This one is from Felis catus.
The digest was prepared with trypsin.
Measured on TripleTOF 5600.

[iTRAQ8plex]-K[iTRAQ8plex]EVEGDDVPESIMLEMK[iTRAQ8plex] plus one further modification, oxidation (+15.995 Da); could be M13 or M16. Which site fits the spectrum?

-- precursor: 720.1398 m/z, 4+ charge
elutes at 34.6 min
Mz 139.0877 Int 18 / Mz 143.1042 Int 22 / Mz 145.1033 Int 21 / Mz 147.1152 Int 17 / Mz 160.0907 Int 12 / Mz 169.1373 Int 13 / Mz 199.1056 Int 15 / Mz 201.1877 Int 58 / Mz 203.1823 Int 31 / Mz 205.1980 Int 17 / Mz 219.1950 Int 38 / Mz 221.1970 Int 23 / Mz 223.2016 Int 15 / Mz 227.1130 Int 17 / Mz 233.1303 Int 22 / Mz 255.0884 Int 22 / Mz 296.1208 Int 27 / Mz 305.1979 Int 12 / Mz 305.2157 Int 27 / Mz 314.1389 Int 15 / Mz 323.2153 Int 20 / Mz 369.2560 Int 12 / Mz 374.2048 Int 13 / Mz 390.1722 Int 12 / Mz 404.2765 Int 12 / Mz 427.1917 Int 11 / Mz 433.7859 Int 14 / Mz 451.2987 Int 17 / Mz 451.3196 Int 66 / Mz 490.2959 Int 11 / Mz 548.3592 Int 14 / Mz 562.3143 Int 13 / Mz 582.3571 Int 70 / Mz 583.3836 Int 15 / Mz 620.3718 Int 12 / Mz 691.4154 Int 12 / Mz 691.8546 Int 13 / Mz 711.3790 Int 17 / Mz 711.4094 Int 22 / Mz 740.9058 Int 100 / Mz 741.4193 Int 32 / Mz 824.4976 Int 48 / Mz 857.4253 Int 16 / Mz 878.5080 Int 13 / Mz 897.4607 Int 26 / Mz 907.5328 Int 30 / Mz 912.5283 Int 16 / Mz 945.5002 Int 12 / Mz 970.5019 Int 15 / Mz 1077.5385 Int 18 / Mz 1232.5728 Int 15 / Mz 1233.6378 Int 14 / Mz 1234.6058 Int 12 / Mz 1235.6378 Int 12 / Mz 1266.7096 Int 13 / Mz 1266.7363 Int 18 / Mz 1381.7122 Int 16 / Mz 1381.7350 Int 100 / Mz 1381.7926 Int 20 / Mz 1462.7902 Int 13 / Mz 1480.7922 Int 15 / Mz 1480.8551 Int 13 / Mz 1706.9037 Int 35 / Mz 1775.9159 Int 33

Modified at M13: [iTRAQ8plex]-K[iTRAQ8plex]EVEGDDVPESIM[Oxidation]LEMK[iTRAQ8plex]. M13 fits y2 at 582.3571, y3 at 711.4094 and y4 at 824.4976; the alternative, M16, fails to.

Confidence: 99%
Interpreted peaks: 369.2560 is b1++; 433.7859 is b2++; 451.3196 is y1; 582.3571 is y2; 711.4094 is y3; 740.9058 is b8++; 824.4976 is y4; 897.4607 is b11++; 945.5002 is b12-NH3++; 1266.7096 is b6; 1381.7350 is b7; 1462.7902 is b8-H2O; 1480.7922 is b8; 1706.9037 is b10; 1775.9159 is b11-H2O